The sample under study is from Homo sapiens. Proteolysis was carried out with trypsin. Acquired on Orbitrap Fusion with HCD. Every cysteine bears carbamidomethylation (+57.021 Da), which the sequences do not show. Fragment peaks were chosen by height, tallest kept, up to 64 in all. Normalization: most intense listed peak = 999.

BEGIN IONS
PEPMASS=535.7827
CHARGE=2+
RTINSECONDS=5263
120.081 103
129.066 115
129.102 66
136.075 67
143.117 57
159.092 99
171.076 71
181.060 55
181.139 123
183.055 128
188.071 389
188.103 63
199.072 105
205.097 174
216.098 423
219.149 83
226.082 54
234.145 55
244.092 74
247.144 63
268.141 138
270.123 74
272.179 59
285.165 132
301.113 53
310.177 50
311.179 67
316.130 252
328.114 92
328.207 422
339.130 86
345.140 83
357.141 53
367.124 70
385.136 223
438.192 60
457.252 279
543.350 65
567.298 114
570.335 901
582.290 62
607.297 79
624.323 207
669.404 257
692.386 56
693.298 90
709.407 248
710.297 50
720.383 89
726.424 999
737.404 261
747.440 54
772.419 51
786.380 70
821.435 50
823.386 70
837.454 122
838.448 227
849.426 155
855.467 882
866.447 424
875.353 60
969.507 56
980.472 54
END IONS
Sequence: TNEGVIEFR[Label:13C(6)]
Confidence: very high, 99%
PTMs: a heavy SILAC label on R9
Chemical formula: C40[13C]6H73N13O16
Mass error: +0.8 ppm
Explained intensity: 54%
Source protein: Serine/arginine-rich splicing factor 6 (SRSF6, Q13247)
Protein's organism: Homo sapiens
Observed mass: 1069.551 Da
Residues whose order the peaks leave open: none
Fragment annotation:
- 726.42: y6
- 570.34: y4
- 855.47: y7
- 216.10: b2
- 328.21: y2
- 457.25: y3
- 669.40: y5
- 838.45: y7-NH3
- 385.14: b4-NH3
- 181.14: y1
- 837.45: y7-H2O
- 199.07: b2-NH3
- 120.08: immonium F
- 328.11: b3-NH3
- 345.14: b3
- 244.09: int. NE
- 311.18: y2-NH3
- 188.10: a2
- 969.51: y8
- 226.08: int. NE-H2O
- 301.11: int. NEG